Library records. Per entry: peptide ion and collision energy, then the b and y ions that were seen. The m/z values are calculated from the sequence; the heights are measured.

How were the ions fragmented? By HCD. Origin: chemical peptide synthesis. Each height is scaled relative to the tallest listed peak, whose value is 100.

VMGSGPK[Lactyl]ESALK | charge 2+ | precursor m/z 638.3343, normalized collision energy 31
1045.552;100 "y(10)"
147.113;41 "y(1)"
231.116;39 "b(2)"
844.477;35 "y(7)"
901.499;32 "y(8)"
451.253;31 "y(8)++"
288.138;29 "b(3)"
418.266;27 "y(4)"
422.742;18 "y(7)++"
547.309;17 "y(5)"
988.531;16 "y(9)"
1176.593;15 "y(11)"
260.197;14 "y(2)"
494.769;9 "y(9)++"
588.800;8 "y(11)++"
747.425;8 "y(6)"
331.234;7 "y(3)"
432.191;7 "b(5)"
523.280;5 "y(10)++"
565.282;3 "b(11)++"
473.221;3 "b(9)++"
1016.472;3 "b(10)"

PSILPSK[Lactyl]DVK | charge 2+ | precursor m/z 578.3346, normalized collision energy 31
745.409;100 "y(6)"
298.176;67 "b(3)"
185.092;51 "b(2)"
858.493;30 "y(7)"
1058.609;18 "y(9)"
971.577;17 "y(8)"
147.113;13 "y(1)"
411.260;13 "b(4)"
910.488;7 "b(8)"
246.181;7 "y(2)"
648.356;4 "y(5)"
361.208;3 "y(3)"
429.750;2 "y(7)++"
486.292;1 "y(8)++"
1009.556;1 "b(9)"
373.208;1 "y(6)++"

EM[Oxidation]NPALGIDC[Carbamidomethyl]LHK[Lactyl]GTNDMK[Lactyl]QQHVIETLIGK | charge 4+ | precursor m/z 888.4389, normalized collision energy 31
204.134;100 "y(2)"
147.113;96 "y(1)"
277.085;86 "b(2)"
559.218;71 "b(5)"
992.512;53 "y(17)++"
391.128;52 "b(3)"
1265.721;43 "y(11)"
872.545;36 "y(8)"
941.477;33 "y(23)+++"
317.218;32 "y(3)"
609.321;31 "y(15)+++"
1092.570;30 "y(18)++"
964.001;29 "y(16)++"
430.302;25 "y(4)"
729.324;25 "b(7)"
798.943;23 "y(13)++"
633.364;23 "y(11)++"
523.246;18 "b(13)+++"
1137.663;13 "y(10)"
773.477;13 "y(7)"
1116.541;7 "b(28)+++"
977.935;6 "b(17)++"
1009.604;4 "y(9)"
542.253;3 "b(14)+++"
531.350;3 "y(5)"
960.484;3 "y(24)+++"

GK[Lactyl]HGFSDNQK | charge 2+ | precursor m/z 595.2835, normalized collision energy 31
466.715;100 "y(8)++"
795.363;69 "y(7)"
258.145;39 "b(2)"
932.422;37 "y(8)"
147.113;34 "y(1)"
395.204;26 "b(3)"
389.214;24 "y(3)"
458.201;21 "b(8)++"
452.225;20 "b(4)"
738.342;19 "y(6)"
915.396;14 "b(8)"
801.353;13 "b(7)"
504.241;11 "y(4)"
599.294;10 "b(5)"
591.273;10 "y(5)"
1043.454;9 "b(9)"
566.773;5 "y(9)++"
275.171;5 "y(2)"
686.326;3 "b(6)"
343.666;1 "b(6)++"

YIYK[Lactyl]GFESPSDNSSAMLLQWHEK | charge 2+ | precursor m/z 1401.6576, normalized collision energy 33
277.155;100 "b(2)"
413.214;76 "y(3)"
1742.817;56 "y(15)"
599.294;49 "y(4)"
840.436;44 "y(6)"
727.352;43 "y(5)"
953.520;34 "y(7)"
1829.849;33 "y(16)"
440.218;27 "b(3)"
1155.598;24 "y(9)"
1242.630;21 "y(10)"
1329.662;20 "y(11)"
871.912;16 "y(15)++"
147.113;12 "y(1)"

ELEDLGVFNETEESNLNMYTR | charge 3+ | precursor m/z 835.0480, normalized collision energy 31
684.313;100 "y(5)"
998.472;62 "y(8)"
1127.515;57 "y(9)"
439.230;56 "y(3)"
276.167;50 "y(2)"
911.440;44 "y(7)"
797.397;43 "y(6)"
1256.558;43 "y(10)"
175.119;32 "y(1)"
570.270;32 "y(4)"
243.134;29 "b(2)"
756.377;25 "b(7)"
657.309;23 "b(6)"
487.203;20 "b(4)"
1357.605;17 "y(11)"
903.446;9 "b(8)"
600.288;9 "b(5)"
372.177;5 "b(3)"
874.383;5 "y(14)++"
1146.531;3 "b(10)"
679.306;2 "y(11)++"
1376.622;2 "b(12)"
1505.664;1 "b(13)"
1600.691;1 "y(13)"
456.224;1 "y(7)++"

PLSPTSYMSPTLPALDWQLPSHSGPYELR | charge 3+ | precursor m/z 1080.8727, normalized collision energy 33
1142.559;100 "y(10)"
211.144;33 "b(2)"
821.415;24 "y(7)"
298.176;21 "b(3)"
1255.643;19 "y(11)"
983.495;19 "y(17)++"
288.203;16 "y(2)"
175.119;14 "y(1)"
734.383;14 "y(6)"
1569.781;11 "y(13)"
1965.982;11 "y(17)"
571.783;10 "y(10)++"
1383.702;10 "y(12)"
958.474;9 "y(8)"
1045.506;8 "y(9)"
964.444;7 "b(9)"
1139.087;7 "y(20)++"
1684.808;6 "y(14)"
496.277;6 "b(5)"
842.908;4 "y(14)++"
677.362;4 "y(5)"
877.412;4 "b(8)"
628.325;4 "y(11)++"

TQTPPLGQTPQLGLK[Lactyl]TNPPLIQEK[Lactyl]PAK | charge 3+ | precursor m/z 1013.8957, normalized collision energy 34
1192.694;100 "y(10)"
596.850;49 "y(10)++"
1095.641;33 "y(9)"
315.203;30 "y(3)"
230.114;27 "b(2)"
924.479;15 "b(9)"
924.497;15 "b(17)++"
331.161;14 "b(3)"
515.319;14 "y(4)"
1306.737;13 "y(11)"
772.420;13 "y(6)"
1407.784;13 "y(12)"
147.113;11 "y(1)"
823.431;10 "b(8)"
885.504;10 "y(7)"
644.361;7 "y(5)"
548.324;6 "y(9)++"
638.351;5 "b(6)"
1432.779;4 "b(14)"
218.150;4 "y(2)"
1607.900;3 "y(13)"
998.588;3 "y(8)"
1262.674;3 "b(12)"
1319.695;3 "b(13)"
695.372;3 "b(7)"
1149.590;3 "b(11)"